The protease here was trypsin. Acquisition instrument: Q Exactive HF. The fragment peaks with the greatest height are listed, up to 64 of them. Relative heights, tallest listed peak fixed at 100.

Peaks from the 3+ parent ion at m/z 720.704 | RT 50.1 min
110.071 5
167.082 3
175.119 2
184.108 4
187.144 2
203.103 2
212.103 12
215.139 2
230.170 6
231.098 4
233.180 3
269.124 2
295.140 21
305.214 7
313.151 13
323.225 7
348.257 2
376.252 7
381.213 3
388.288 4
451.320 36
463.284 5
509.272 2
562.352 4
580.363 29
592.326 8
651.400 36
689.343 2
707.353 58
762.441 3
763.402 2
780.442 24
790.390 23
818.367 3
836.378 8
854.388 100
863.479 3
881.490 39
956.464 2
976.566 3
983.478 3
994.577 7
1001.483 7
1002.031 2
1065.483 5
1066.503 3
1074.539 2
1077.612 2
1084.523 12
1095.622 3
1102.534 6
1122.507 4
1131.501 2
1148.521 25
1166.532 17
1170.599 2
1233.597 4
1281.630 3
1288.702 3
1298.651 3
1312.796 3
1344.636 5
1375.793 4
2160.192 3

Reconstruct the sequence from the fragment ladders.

The uncharged mass of the precursor at m/z 720.704 (3+) is 2159.090 Da.

Here is the y series, read from the C-terminus and starting from water plus a proton (19.018):
y1 451.320: +432.302 = K(+304.21)
y2 580.363: +129.043 = E
y3 651.400: +71.037 = A
y4 780.442: +129.042 = E
y5 881.490: +101.048 = T
y6 994.577: +113.087 = L/I
y7 1095.622: +101.045 = T
From the last y ion to the whole peptide (MH+): 1064.48 = an unresolved gap

b series from the N-terminal end, starting value H+ (1.007):
b1 376.252: +375.245 = A with the terminal +304.21
b2 463.284: +87.032 = S
b3 592.326: +129.042 = E
b4 707.353: +115.027 = D
b5 854.388: +147.035 = M(+15.99)
b7 1065.483: +211.095 = a gap that could be N + P
b8 1166.532: +101.049 = T

From these steps alone: [TMTpro]-ASEDM[Oxidation][gap 211.095]TLTEAEK[TMTpro]. Each L may be isoleucine.

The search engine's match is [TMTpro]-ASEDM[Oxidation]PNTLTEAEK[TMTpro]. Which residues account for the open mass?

211.095 Da is PN, whose residues add up to 211.096.
Its calculated mass is 2159.091 Da, and the precursor gives 2159.090.

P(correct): 99%
Peak labels:
y1 451.320
y2 580.363
y3 651.400
y4 780.442
y5 881.490
y6 994.577
y7 1095.622
b1 376.252
b2 463.284
b3 592.326
b4 707.353
b5 854.388
b7 1065.483
b8 1166.532
y2-H2O 562.352
y5-H2O 863.479
y6-H2O 976.566
y7-H2O 1077.612
y9-H2O 1288.702
b4-H2O 689.343
b5-CH4SO 790.390
b5-H2O 836.378
b7-CH4SO 1001.483
b8-CH4SO 1102.534
b8-H2O 1148.521
a1 348.257
PN-CO internal 184.108
TL-CO internal 187.144
TE-CO internal 203.103
PN internal 212.103
TL internal 215.139
TE internal 231.098
PNT-H2O internal 295.140
PNT internal 313.151
whole tag 305.214